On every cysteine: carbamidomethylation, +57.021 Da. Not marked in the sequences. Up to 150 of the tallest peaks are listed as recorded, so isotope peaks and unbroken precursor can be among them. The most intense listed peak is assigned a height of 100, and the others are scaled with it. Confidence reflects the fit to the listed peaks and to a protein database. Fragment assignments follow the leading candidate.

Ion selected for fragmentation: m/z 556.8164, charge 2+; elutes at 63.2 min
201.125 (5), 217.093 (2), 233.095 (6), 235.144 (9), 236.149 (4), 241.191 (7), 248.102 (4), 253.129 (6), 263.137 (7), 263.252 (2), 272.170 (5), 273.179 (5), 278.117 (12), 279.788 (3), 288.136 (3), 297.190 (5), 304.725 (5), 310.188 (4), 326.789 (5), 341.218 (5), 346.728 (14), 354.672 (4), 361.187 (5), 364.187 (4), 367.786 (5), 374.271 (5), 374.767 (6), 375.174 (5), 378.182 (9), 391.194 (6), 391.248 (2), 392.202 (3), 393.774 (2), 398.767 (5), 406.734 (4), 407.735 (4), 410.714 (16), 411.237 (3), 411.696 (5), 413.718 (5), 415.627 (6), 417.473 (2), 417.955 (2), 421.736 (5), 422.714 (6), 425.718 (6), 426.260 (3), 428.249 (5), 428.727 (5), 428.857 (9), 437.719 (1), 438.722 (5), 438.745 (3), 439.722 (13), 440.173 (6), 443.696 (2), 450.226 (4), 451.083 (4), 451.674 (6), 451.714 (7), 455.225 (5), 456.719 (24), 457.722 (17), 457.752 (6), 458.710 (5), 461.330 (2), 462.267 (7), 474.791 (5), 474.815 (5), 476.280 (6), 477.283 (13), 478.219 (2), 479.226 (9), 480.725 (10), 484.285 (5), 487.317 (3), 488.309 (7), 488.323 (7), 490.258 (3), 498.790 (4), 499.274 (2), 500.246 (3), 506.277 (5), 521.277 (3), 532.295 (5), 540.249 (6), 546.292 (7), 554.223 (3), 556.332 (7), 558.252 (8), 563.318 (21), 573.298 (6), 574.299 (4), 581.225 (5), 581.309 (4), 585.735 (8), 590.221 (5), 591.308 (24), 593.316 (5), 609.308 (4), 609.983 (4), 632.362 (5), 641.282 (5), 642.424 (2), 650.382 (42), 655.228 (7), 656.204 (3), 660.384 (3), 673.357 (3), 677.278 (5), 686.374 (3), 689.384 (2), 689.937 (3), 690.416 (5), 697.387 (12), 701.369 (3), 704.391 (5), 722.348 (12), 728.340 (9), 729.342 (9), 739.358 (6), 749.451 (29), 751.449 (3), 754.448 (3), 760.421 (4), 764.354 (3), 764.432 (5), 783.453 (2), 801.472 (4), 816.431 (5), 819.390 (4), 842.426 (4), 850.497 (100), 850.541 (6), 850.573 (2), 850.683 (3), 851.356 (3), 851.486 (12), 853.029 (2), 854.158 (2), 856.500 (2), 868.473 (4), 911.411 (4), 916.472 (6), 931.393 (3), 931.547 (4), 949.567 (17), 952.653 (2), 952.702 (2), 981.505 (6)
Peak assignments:
m/z 235.14: a2
m/z 263.14: b2
m/z 341.22: internal NLI
m/z 364.19: b3
m/z 391.19: internal YNL
m/z 487.32: y4
m/z 650.38: y5
m/z 722.35: b6-H2O
m/z 749.45: y6
m/z 850.50: y7
m/z 931.55: y8-H2O
m/z 949.57: y8
Hits: {"YVTVYNLIK": "firm"}
Elemental formula: C54H85N11O14
Theoretical neutral mass: 1111.6277 Da
Precursor mass error: -8.5 ppm
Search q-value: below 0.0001
From protein: Ubiquitin carboxyl-terminal hydrolase 8 (USP8, Q0IIM6)
Residues: 66-74
Taxon: Bos taurus
Observed mass: 1111.618 Da
Stretches of unproven order: N6-K9

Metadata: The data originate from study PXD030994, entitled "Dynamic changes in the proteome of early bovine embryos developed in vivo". Source species: Bos taurus. Digestion was done with trypsin. Acquired on timsTOF Pro.